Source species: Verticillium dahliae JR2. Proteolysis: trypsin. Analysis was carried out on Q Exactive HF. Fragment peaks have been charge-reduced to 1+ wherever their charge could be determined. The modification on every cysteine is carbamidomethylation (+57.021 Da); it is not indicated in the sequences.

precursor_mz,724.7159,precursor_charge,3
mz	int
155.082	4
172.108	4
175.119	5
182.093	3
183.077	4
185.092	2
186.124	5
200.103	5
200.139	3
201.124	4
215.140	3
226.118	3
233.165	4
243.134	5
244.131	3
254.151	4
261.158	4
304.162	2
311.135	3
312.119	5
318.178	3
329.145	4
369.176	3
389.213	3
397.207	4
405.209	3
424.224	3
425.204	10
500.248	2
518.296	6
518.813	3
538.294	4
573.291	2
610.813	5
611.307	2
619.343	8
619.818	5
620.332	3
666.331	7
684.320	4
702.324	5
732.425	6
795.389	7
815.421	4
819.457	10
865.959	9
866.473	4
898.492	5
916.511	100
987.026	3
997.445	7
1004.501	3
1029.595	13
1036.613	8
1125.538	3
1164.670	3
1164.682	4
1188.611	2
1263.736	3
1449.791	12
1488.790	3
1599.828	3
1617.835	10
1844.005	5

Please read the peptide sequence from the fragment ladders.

Precursor neutral mass is 2171.126 Da (m/z 724.7159, charge state 3+).

The y series is read from the C-terminus and starts from water plus a proton (19.018):
y1 175.119: +156.101 = R
y2 304.162: +129.043 = E
y3 405.209: +101.047 = T
y4 518.296: +113.087 = L/I
y5 619.343: +101.047 = T
y6 732.425: +113.082 = L/I
y7 819.457: +87.032 = S
y8 916.511: +97.054 = P
y9 1029.595: +113.084 = L/I
y? 1488.790: +459.195 = a gap that this step does not resolve
y? 1617.835: +129.045 = E
y? 1844.005: +226.170 = maybe L/I + L/I
From: last y ion; to: whole peptide (MH+); difference: 328.13 = a gap that this step does not resolve

We read the b series from the N-terminus, starting from a proton (1.007):
b2 200.103: +199.096 = a gap, perhaps A + Q
b3 329.145: +129.042 = E

From these steps alone: {199.096}E{226.170}E{459.195}LPSLTLTER. Read L as L or I.

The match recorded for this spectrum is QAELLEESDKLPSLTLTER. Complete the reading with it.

QA weighs 199.096, for the gap of 199.096.
LL weighs 226.168, for the gap of 226.170.
ESDK weighs 459.197, for the gap of 459.195.
The whole peptide comes to 2171.132 Da, against 2171.126 measured.

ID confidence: confident, 99%
Annotation:
ion	m/z
a2	172.11
y1	175.12
b2-H2O	182.09
b2-NH3	183.08
int(PS)	185.09
b2	200.10
int(SL)	201.12
int(LT)	215.14
int(EL)	243.13
int(DK)	244.13
y2	304.16
b3-H2O	311.14
b3-NH3	312.12
b3	329.15
y3	405.21
b4-H2O	424.22
b4-NH3	425.20
y4	518.30
y5	619.34
b11-H2O++	619.82
y6	732.43
b7-H2O	795.39
y7	819.46
y15++	865.96
y8-H2O	898.49
y8	916.51
y17++	987.03
b9-H2O	997.45
y9	1029.60
b10-H2O	1125.54
y13	1488.79
y14-H2O	1599.83
y14	1617.84
y16	1844.01